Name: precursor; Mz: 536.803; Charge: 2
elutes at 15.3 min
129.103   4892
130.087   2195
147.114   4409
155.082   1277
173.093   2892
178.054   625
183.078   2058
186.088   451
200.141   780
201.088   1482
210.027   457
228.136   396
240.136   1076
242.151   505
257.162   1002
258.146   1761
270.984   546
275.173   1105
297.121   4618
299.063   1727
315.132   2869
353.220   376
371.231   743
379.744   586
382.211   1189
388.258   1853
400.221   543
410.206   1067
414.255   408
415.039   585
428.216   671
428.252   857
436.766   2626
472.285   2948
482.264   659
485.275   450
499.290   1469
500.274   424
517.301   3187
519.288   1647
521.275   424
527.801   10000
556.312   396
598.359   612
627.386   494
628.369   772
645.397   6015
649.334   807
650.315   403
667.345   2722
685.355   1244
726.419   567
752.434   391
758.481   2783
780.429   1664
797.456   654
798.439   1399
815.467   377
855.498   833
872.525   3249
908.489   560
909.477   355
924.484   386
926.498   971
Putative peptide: EANLKELQK
ID confidence: 0.99
Other possibilities: none
Mods: none | Calculated monoisotopic mass: 1071.5924 Da | Bond coverage: 8 of 8 | Protein match: Putative hydroxylamine oxidoreductase hao (hao, Q1Q5N7) | Location: 30-38 | Taxon: Kuenenia stuttgartiensis | Measured neutral mass: 1071.591 Da | Residues whose order the peaks leave open: none
Fragment annotation: 147.11 -> y1, 275.17 -> y2, 388.26 -> y3, 517.30 -> y4, 645.40 -> y5, 758.48 -> y6, 379.74 -> y6^2+, 872.53 -> y7, 436.77 -> y7^2+, 472.29 -> y8^2+, 201.09 -> b2, 315.13 -> b3, 428.22 -> b4, 556.31 -> b5, 685.36 -> b6, 798.44 -> b7, 926.50 -> b8, 129.10 -> y1-H2O, 130.09 -> y1-NH3, 257.16 -> y2-H2O, 258.15 -> y2-NH3, 371.23 -> y3-NH3, 499.29 -> y4-H2O, 500.27 -> y4-NH3, 627.39 -> y5-H2O, 628.37 -> y5-NH3, 855.50 -> y7-NH3, 428.25 -> y7-NH3^2+, 183.08 -> b2-H2O, 297.12 -> b3-H2O, 410.21 -> b4-H2O, 667.35 -> b6-H2O, 780.43 -> b7-H2O, 908.49 -> b8-H2O, 909.48 -> b8-NH3, 173.09 -> a2, 400.22 -> a4, 527.80 -> p-H2O^2+, 186.09 -> internal AN, 200.14 -> internal NL-CO, 228.14 -> internal NL, 242.15 -> internal LQ, 485.28 -> internal NLKE

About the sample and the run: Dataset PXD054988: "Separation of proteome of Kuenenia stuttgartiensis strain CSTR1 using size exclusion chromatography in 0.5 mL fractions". The sample is from Candidatus Kuenenia stuttgartensis. Sample details: run type: fraction series; strain: CSTR1; material: cell extract; extract: size exclusion fraction F3 (0.5 mL); fraction: F3. The peptides come from proteins digested with trypsin. Fragmentation by HCD; spectra measured on Orbitrap Fusion.